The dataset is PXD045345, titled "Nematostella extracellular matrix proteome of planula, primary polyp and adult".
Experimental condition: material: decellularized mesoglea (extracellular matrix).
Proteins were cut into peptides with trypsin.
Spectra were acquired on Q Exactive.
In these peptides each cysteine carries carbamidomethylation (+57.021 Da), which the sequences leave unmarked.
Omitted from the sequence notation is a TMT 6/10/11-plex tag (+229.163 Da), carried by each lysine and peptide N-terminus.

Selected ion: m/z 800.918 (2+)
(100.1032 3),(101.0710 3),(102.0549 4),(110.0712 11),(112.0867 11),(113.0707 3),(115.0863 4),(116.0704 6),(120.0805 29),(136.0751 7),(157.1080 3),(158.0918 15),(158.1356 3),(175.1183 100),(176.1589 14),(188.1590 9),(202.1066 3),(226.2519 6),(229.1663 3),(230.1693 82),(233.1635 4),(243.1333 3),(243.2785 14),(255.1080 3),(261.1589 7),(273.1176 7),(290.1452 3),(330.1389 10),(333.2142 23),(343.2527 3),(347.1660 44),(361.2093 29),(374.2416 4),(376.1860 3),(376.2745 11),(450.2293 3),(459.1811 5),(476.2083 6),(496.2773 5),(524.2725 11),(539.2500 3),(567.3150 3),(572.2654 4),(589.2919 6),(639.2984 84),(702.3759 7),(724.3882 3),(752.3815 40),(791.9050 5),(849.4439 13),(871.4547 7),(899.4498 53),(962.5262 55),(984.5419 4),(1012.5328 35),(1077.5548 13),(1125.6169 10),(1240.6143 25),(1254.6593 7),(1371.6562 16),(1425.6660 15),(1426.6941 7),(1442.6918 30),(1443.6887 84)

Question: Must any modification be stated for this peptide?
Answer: Modifications to report: none.

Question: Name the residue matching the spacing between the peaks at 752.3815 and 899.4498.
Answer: Subtraction gives 147.0683, which matches the residue mass of phenylalanine (F) (147.0684).

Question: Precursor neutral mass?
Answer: A neutral mass of 1599.821 Da follows from (m/z − 1.00728) × 2.

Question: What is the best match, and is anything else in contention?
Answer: MYDIFLLEGDR (prob. 0.99)

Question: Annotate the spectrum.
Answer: immonium E = 102.05; immonium R-NH3 = 112.09; immonium F = 120.08; immonium Y = 136.08; y1-H2O = 157.11; y1-NH3 = 158.09; y1 = 175.12; tag ion = 230.17; internal-IF-CO = 233.16; internal-LE = 243.13; internal-IF = 261.16; y2-NH3 = 273.12; y2 = 290.15; y3-NH3 = 330.14; a1 = 333.21; y3 = 347.17; b1 = 361.21; internal-IFL = 374.24; internal-DIF = 376.19; y4-NH3 = 459.18; y4 = 476.21; a2 = 496.28; b2 = 524.27; internal-YDIF = 539.25; y5-NH3 = 572.27; y5 = 589.29; b3 = 639.30; y6 = 702.38; a4 = 724.39; b4 = 752.38; parent-H2O 2+ = 791.91; y7 = 849.44; a5 = 871.45; b5 = 899.45; y8 = 962.53; a6 = 984.54; b6 = 1012.53; y9 = 1077.55; b7 = 1125.62; y10 = 1240.61; b8 = 1254.66; b10 = 1426.69

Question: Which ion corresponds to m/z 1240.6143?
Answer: You are looking at y10 at m/z 1240.6143, which corresponds to the last 10 residues (YDIFLLEGDR), charge 1+.

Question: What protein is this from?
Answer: USP6 N-terminal-like protein (NEMVEDRAFT_v1g78932, A7RF34), residues 268 to 278.